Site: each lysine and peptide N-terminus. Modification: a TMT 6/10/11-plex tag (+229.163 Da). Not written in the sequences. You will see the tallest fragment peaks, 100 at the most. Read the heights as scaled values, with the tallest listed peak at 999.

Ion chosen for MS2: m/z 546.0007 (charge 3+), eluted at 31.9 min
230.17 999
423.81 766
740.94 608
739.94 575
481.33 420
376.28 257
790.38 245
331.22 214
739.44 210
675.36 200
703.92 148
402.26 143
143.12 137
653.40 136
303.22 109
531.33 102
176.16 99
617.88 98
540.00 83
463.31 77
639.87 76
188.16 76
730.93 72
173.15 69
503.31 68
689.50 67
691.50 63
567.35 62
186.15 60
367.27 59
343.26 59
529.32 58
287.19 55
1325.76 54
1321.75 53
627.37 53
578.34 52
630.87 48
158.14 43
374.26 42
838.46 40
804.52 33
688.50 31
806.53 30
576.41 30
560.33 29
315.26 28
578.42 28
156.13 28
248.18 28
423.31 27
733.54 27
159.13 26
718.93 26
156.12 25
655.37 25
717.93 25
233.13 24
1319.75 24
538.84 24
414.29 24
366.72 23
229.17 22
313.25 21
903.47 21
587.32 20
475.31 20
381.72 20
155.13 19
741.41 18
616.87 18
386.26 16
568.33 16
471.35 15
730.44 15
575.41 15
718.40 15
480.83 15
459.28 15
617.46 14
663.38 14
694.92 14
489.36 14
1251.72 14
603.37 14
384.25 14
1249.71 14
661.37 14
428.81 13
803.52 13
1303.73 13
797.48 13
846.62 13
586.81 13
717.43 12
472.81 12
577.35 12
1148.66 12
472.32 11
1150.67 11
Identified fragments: 230.17 is tag ion | 423.81 is y3(2+) | 481.33 is y4(2+) | 376.28 is y1 | 790.38 is b6 | 331.22 is b1 | 675.36 is b5 | 402.26 is b2 | 653.40 is y8(2+) | 303.22 is a1 | 617.88 is y7(2+) | 540.00 is precursor-H2O(3+) | 503.31 is b3 | 567.35 is y6(2+) | 367.27 is y2(2+) | 630.87 is b8(2+) | 374.26 is a2 | 560.33 is b4 | 733.54 is y2 | 538.84 is y5(2+) | 903.47 is b7 | 475.31 is a3 | 384.25 is b2-H2O | 846.62 is y3 | 472.81 is y4-NH3(2+) | 472.32 is y4-H2O(2+)
Assignment: TATGDDIKK (99%)
Calculated monoisotopic mass: 1634.9812 Da; Explained intensity: 52%; Bond coverage: 8 of 8; Order taken from the database: none

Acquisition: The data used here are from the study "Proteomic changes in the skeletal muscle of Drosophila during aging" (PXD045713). The material is from Drosophila melanogaster. Sample details: run type: fraction series; strain: w1118; material: thorax (skeletal muscle), male; mixed conditions: age 1 week and 8 weeks; fraction: 15. Digestion protease: trypsin. MS/MS on Orbitrap Fusion, fragmentation by HCD.